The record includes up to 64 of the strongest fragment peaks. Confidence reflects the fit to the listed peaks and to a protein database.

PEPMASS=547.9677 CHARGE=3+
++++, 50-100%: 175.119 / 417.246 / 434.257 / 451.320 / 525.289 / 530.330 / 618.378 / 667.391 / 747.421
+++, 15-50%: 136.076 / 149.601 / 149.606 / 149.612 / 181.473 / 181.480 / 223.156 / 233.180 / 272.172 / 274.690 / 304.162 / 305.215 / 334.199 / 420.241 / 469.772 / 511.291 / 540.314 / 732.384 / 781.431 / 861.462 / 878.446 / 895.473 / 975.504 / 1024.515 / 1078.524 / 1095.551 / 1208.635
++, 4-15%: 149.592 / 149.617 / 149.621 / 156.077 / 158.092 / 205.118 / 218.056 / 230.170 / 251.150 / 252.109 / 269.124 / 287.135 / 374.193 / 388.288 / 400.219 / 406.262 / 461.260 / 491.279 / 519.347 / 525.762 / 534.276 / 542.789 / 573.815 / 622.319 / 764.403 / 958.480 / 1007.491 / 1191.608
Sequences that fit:
1. [+304.2071]-ELAENNHILER (confident)
Formula: C64[13C]7H117N19[15N]2O23
Monoisotopic mass: 1640.8807 Da
Precursor mass error: +0.4 ppm
Measured neutral mass: 1640.881 Da
Residues the ladder does not order: none
Fragment ions: {"y1-NH3": 158.092, "y1": 175.119, "internal HI-CO": 223.156, "internal HI": 251.150, "internal NH": 252.109, "y2-NH3": 287.135, "y2": 304.162, "whole tag": 305.215, "y5++": 334.199, "y3-NH3": 400.219, "a1": 406.262, "y3": 417.246, "b1": 434.257, "a2": 519.347, "y4": 530.330, "b3": 618.378, "y5": 667.391, "b4": 747.421, "y6-NH3": 764.403, "y6": 781.431, "b5": 861.462, "y7-NH3": 878.446, "y7": 895.473, "b6-NH3": 958.480, "b6": 975.504, "y8-NH3": 1007.491, "y8": 1024.515, "y9-NH3": 1078.524, "y9": 1095.551, "y10-NH3": 1191.608, "y10": 1208.635}

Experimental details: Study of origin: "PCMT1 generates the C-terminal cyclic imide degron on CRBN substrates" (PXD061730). The study covers Homo sapiens and Mus musculus. Conditions of this sample: run type: fraction series; material: hippocampus; tmt channels: wild type and Crbn knockout mice (4 each); fraction: 14. Digestion was done with trypsin. Setup: Orbitrap Eclipse, HCD.